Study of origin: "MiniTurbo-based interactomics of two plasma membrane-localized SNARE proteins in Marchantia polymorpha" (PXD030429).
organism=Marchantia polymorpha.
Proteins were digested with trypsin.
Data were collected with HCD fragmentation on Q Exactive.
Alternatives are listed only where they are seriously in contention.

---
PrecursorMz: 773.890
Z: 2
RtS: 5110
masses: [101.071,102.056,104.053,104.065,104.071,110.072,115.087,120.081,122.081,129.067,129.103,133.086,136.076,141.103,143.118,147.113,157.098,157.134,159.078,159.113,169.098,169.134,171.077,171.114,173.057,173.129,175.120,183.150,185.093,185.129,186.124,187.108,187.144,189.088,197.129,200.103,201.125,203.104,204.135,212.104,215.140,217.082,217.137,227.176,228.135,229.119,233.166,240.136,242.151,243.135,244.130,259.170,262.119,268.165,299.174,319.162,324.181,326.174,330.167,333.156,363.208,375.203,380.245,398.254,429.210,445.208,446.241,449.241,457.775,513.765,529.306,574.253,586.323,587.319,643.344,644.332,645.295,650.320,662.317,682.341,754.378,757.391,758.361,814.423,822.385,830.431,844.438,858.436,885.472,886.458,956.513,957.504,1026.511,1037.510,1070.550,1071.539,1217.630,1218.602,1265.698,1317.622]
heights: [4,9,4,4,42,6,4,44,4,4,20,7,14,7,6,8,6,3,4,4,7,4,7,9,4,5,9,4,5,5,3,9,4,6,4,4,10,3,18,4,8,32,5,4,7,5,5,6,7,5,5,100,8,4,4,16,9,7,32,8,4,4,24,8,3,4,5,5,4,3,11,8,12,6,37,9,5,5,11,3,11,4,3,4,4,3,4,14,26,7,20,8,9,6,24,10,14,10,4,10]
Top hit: TDIFNALEGGPLDGK
How sure: confident
Modifications: none
Chemical formula: C68H107N17O24
Calculated monoisotopic mass: 1545.7675 Da
Share of listed intensity explained: 43%
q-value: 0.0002
From protein: CBS domain-containing protein (Mp_1g08300, A0AAF6AMW5)
Taxon: Marchantia polymorpha
Precursor neutral mass: 1545.765 Da
Residues the ladder does not order: T1-D2, L7-E8, P11-L12
Peaks accounted for: 102.056 imm. E, 120.081 imm. F, 129.103 y1-H2O, 147.113 y1, 186.124 y2-H2O, 187.108 y2-NH3, 189.088 a2, 204.135 y2, 212.104 int. GGP, 217.082 b2, 268.165 int. GPL, 299.174 int. NAL, 319.162 y3, 326.174 int. PLD, 330.167 b3, 333.156 int. FNA, 375.203 int. IFN, 446.241 int. IFNA, 529.306 y5, 574.253 b5-NH3, 586.323 y6, 643.344 y7, 645.295 b6-NH3, 662.317 b6, 754.378 y8-H2O, 757.391 b7-H2O, 885.472 y9, 956.513 y10, 1070.550 y11, 1217.630 y12